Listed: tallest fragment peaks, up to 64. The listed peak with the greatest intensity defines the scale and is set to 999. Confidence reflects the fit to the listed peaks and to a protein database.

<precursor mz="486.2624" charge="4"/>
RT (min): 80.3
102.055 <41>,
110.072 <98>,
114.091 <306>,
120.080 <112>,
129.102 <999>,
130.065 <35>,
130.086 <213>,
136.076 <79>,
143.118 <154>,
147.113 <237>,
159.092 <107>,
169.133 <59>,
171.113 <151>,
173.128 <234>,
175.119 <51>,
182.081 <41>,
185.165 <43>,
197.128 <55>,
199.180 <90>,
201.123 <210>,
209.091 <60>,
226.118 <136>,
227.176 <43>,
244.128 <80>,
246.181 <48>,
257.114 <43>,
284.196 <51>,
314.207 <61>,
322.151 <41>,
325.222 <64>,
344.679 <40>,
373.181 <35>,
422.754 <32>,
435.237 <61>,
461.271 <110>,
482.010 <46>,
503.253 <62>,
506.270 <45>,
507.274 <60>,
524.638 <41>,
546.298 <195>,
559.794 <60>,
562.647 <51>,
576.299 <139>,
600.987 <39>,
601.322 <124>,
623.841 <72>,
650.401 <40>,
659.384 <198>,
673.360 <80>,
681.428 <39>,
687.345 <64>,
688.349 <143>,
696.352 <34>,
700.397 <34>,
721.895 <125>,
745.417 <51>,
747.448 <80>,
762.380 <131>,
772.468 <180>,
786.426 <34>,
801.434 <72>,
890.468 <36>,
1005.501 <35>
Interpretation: [+27.9949]-IDDKPVKIDKWDGSAVK (moderate, 80%); something else (very low, 20%)
Precursor neutral mass: 1941.020 Da
Matched peaks:
114.091	a1+
129.102	y1-H2O+
130.086	y1-NH3+
147.113	y1+
159.092	imm(W)
246.181	y2+
257.114	b2+
325.222	int(KPV)
373.181	y7-NH3++
461.271	y5+
482.010	p-NH3++++
503.253	y9++
559.794	y10++
562.647	y15+++
576.299	y6+
600.987	y16+++
623.841	y11++
681.428	int(PVKIDK)
696.352	b6+
721.895	y13++
762.380	y7+
890.468	y8+
1005.501	y9+

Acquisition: The sample was prepared from Mus musculus. Conditions of this sample: genotype: wild type; material: spleen; extract: integral membrane fraction (carbonate-extracted); time: adult. The protease used was trypsin.